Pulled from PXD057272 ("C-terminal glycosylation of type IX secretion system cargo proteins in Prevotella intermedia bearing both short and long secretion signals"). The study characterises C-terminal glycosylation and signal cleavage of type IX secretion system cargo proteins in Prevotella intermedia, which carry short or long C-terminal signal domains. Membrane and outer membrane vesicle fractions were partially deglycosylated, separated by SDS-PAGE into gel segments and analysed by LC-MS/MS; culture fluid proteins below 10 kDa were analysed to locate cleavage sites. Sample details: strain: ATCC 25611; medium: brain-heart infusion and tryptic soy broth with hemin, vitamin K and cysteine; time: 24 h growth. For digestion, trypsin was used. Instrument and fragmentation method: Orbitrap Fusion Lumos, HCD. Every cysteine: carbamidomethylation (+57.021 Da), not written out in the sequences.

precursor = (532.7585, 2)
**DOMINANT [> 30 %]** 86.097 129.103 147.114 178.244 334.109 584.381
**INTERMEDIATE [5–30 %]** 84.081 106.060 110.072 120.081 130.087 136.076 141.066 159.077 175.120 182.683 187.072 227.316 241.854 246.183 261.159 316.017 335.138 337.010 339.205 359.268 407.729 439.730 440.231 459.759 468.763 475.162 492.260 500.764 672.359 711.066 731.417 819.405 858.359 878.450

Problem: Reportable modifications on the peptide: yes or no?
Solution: Yes, namely oxidation on M3 and oxidation on M4.

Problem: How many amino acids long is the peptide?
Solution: The peptide has 9 residues.

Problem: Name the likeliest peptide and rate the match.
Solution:
  ADM[Oxidation]M[Oxidation]PQLVK | firm

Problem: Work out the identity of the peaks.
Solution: y(1) = 147.114, y(2) = 246.183, y(3) = 359.268, y(5) = 584.381, y(6) = 731.417, y(7) = 878.450, y(7)²⁺ = 439.730, b(2) = 187.072, b(3) = 334.109, y(1)-H2O = 129.103, y(1)-NH3 = 130.087, y(7)-CH4SO²⁺ = 407.729, a(2) = 159.077, prec-CH4SO²⁺ = 500.764, int(PQL) = 339.205, K-NH3 immonium = 84.081, L/I immonium = 86.097

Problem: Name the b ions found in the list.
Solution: b2 and b3.